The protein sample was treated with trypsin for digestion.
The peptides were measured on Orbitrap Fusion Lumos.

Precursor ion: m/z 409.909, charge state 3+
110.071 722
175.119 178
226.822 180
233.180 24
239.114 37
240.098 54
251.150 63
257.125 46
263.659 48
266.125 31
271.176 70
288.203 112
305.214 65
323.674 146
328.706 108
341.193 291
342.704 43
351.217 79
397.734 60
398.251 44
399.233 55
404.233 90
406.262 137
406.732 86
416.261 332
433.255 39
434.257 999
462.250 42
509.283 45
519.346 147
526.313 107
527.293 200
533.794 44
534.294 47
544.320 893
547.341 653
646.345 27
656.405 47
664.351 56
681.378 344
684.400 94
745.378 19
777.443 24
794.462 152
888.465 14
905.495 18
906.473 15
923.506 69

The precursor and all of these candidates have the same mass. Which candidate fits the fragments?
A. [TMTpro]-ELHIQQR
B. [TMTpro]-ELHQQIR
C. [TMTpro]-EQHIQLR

Choice B ([TMTpro]-ELHQQIR).

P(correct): 0.99
Annotated peaks:
- b(1), 434.257
- y(4), 544.320
- immonium H, 110.071
- b(2), 547.341
- y(5), 681.378
- y(3), 416.261
- y(5)++, 341.193
- y(4)-NH3, 527.293
- y(1), 175.119
- y(6), 794.462
- a(2), 519.346
- a(1), 406.262
- y(2), 288.203
- y(4)-H2O, 526.313
- b(3), 684.400
- p-NH3+++, 404.233
- b(4)++, 406.732
- y(2)-NH3, 271.176
- cleaved tag, 305.214
- int. LH, 251.150
- y(6)++, 397.734
- y(5)-NH3, 664.351
- y(3)-NH3, 399.233
- a(3), 656.405
- int. QQ, 257.125
- y(3)-H2O, 398.251
- b(3)++, 342.704
- b(5)-NH3++, 462.250
- int. HQ, 266.125
- y(6)-NH3, 777.443